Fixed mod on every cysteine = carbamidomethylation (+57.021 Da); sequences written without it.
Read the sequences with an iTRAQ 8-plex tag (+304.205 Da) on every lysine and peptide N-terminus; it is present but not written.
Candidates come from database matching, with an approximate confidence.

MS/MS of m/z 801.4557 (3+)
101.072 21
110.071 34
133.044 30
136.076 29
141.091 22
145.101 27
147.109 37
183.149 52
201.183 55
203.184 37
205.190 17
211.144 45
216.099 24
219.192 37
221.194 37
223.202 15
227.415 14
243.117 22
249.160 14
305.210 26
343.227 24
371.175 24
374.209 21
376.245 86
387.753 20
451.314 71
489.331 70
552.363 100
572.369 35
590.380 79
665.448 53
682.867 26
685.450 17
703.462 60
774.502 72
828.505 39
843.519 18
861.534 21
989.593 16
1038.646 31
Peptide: AITIASQTNCPLYITK - 0.99
Theoretical neutral mass: 2401.3500 Da
Error: -2.0 ppm
Explained intensity: 70%
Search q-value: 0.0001
Order taken from the database: T8-C10, P11-L12
Identified fragments: {"y1+": 451.314, "y2+": 552.363, "y3+": 665.448, "y4+": 828.505, "y6+": 1038.646, "b1+": 376.245, "b2+": 489.331, "b3+": 590.380, "b4+": 703.462, "b5+": 774.502, "b6+": 861.534, "b7+": 989.593, "b3-H2O+": 572.369, "b4-H2O+": 685.450, "b6-H2O+": 843.519, "internal-PL-CO": 183.149, "internal-PL": 211.144, "internal-SQ": 216.099, "internal-CPL": 371.175, "internal-PLY": 374.209, "immonium Q": 101.072, "immonium C(cam)": 133.044, "immonium Y": 136.076, "whole tag": 305.210}

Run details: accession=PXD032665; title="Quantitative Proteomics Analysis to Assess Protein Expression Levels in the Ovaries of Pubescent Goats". Organism(s): Capra hircus. Sample details: strain: Anhui white goat; material: ovary; itraq mix: prepubertal and pubertal ovaries. Proteins were subjected to digestion with trypsin. Note that the instrument was Q Exactive HF.